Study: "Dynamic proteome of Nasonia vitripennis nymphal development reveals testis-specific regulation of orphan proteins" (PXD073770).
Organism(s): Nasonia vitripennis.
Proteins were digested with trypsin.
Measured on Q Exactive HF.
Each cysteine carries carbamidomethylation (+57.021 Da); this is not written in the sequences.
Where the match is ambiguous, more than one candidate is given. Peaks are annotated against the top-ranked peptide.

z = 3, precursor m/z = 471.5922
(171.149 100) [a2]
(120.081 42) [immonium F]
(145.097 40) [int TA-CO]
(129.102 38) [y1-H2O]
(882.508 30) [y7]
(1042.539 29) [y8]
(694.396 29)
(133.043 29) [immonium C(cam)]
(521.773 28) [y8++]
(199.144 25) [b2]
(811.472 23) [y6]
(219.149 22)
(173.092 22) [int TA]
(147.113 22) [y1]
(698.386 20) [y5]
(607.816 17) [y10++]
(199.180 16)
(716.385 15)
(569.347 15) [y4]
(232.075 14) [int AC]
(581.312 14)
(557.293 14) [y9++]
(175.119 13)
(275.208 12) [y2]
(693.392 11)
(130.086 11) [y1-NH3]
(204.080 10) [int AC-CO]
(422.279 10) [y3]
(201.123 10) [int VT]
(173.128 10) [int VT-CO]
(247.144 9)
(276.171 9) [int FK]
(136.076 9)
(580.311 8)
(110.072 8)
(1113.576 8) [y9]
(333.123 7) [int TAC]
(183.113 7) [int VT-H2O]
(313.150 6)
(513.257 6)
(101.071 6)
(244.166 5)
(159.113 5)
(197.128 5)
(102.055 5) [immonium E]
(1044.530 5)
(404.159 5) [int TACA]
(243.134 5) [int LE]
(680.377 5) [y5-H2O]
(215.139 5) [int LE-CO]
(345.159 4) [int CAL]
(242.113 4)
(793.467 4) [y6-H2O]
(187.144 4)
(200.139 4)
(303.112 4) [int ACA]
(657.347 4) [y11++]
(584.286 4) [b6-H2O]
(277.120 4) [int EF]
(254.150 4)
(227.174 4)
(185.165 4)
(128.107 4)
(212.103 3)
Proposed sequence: VVTACALEFFKK
Estimated probability: 99%
Modifications: only the fixed ones
Theoretical neutral mass: 1411.7534 Da
Error: +1.0 ppm
Matched intensity: 74%
Order not fixed by the main ion series: none